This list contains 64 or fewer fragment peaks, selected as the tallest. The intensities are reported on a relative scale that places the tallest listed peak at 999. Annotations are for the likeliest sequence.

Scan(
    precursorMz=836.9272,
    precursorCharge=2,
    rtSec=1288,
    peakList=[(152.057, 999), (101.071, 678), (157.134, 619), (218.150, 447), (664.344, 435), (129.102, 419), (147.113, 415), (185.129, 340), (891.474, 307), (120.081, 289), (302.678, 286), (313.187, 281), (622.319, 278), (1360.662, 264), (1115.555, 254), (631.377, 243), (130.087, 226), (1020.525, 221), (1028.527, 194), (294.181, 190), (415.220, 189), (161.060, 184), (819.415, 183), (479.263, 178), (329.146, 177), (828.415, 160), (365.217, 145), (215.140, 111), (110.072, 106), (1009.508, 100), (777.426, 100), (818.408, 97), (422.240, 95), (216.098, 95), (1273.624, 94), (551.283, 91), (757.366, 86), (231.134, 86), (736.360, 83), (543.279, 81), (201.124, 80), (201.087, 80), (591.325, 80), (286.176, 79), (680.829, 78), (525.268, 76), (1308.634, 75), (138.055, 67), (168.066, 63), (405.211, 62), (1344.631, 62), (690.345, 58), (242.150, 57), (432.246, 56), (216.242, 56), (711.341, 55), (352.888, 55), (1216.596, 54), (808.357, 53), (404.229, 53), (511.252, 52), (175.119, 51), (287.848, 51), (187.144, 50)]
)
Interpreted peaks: 147.11 = y1+ +K, 218.15 = y2+ +A, 365.22 = y3+ +F, 479.26 = y4+ +N, 664.34 = y6+ +GQ, 777.43 = y7+ +L, 891.47 = y8+ +N, 1028.53 = y9+ +H, 1115.56 = y10+ +S, 1216.60 = y11+ +T, 1273.62 = y12+ +G, 1360.66 = y13+ +S, 680.83 = y13++, 185.13 = b2+ +AL, 313.19 = b3+ +Q, 1009.51 = b10+, 1308.63 = b13+ +GQN, 129.10 = y1-H2O+, 130.09 = y1-NH3+, 201.12 = y2-NH3+, 736.36 = y14-NH3++, 157.13 = a2+, 828.42 = prec-NH3++, 216.10 = int(QS), 242.15 = int(LQ), 101.07 = imm Q, 110.07 = imm H, 120.08 = imm F
Best hit: ALQSGTSHNLGQNFAK [0.99]
Modifications: none; Elemental formula: C71H113N23O24; Theoretical neutral mass: 1671.8329 Da; Share of listed intensity explained: 58%; Cleavages seen: 13 of 15; Order not fixed by the main ion series: A1-L2, G11-Q12

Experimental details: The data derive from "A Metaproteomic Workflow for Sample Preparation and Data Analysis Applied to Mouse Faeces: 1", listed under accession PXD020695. The sample: organism: mouse gut metagenome; material: faeces. Digestion protease: trypsin. Fragment spectra were generated by HCD and measured on Q Exactive HF.